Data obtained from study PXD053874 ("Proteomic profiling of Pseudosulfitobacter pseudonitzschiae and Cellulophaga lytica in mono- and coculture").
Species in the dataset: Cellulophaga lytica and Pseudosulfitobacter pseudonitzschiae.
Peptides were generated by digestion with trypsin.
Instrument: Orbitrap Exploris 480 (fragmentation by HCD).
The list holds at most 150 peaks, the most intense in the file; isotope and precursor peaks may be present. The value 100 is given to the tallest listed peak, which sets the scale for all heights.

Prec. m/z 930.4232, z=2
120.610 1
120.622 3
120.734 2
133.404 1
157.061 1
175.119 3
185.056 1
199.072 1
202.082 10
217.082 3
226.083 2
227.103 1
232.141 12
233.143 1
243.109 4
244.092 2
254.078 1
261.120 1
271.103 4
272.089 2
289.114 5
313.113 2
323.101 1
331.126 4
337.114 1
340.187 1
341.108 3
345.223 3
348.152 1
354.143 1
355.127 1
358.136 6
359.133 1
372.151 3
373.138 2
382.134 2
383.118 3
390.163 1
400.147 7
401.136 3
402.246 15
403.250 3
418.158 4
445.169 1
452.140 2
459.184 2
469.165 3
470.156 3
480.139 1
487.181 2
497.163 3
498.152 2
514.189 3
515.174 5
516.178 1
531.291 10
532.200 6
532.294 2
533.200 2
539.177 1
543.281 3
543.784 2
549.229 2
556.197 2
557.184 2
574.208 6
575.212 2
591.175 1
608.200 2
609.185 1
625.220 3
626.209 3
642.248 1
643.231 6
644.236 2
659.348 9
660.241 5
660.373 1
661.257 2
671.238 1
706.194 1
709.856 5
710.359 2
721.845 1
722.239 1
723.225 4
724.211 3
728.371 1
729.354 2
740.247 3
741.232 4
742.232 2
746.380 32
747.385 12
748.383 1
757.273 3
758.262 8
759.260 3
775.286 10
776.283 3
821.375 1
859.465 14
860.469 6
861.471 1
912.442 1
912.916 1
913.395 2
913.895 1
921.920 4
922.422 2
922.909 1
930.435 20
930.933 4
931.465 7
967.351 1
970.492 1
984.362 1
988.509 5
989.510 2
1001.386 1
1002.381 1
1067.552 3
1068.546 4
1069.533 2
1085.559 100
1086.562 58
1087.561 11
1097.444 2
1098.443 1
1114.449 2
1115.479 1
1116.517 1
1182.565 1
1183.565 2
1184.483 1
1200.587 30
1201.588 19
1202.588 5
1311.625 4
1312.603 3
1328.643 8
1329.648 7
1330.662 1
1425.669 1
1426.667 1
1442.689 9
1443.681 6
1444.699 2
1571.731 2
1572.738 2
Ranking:
1) SNSENQDPELSQEGLGR (very high, 99%)
Mods: none | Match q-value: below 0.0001 | Neutral mass: 1858.832 Da
Peak labels: 175.12 y1; 232.14 y2; 345.22 y3; 402.25 y4; 531.29 y5; 659.35 y6; 746.38 y7; 859.47 y8; 988.51 y9; 1085.56 y10; 543.28 y10²⁺; 1200.59 y11; 1328.64 y12; 1442.69 y13; 721.85 y13²⁺; 1571.73 y14; 202.08 b2; 289.11 b3; 418.16 b4; 532.20 b5; 775.29 b7; 1001.39 b9; 728.37 y7-H2O; 729.35 y7-NH3; 970.49 y9-H2O; 1067.55 y10-H2O; 1183.57 y11-NH3; 1311.63 y12-NH3; 1425.67 y13-NH3; 821.38 y15-NH3²⁺; 185.06 b2-NH3; 271.10 b3-H2O; 272.09 b3-NH3; 400.15 b4-H2O; 514.19 b5-H2O; 515.17 b5-NH3; 642.25 b6-H2O; 643.23 b6-NH3; 757.27 b7-H2O; 758.26 b7-NH3; 984.36 b9-NH3; 1097.44 b10-NH3; 261.12 a3; 390.16 a4; 199.07 internal-SE-H2O; 217.08 internal-SE; 226.08 internal-EN-H2O; 227.10 internal-PE; 243.11 internal-NQ; 244.09 internal-EN; 313.11 internal-NSE-H2O; 331.13 internal-NSE; 340.19 internal-PEL; 354.14 internal-ENQ-H2O; 358.14 internal-NQD; 372.15 internal-ENQ; 445.17 internal-NSEN; 459.18 internal-SENQ; 487.18 internal-ENQD; 233.14 y2 iso1; 403.25 y4 iso1; 516.18 b5-NH3 iso1; 532.29 y5 iso1; 533.20 b5 iso1; 543.78 y10²⁺ iso1; 644.24 b6-NH3 iso1; 747.39 y7 iso1; 748.38 y7 iso2; 759.26 b7-NH3 iso1; 776.28 b7 iso1; 860.47 y8 iso1; 861.47 y8 iso2; 989.51 y9 iso1; 1002.38 b9 iso1; 1068.55 y10-H2O iso1; 1086.56 y10 iso1; 1087.56 y10 iso2; 1098.44 b10-NH3 iso1; 1201.59 y11 iso1; 1202.59 y11 iso2; 1329.65 y12 iso1; 1330.66 y12 iso2; 1426.67 y13-NH3 iso1; 1443.68 y13 iso1; 1572.74 y14 iso1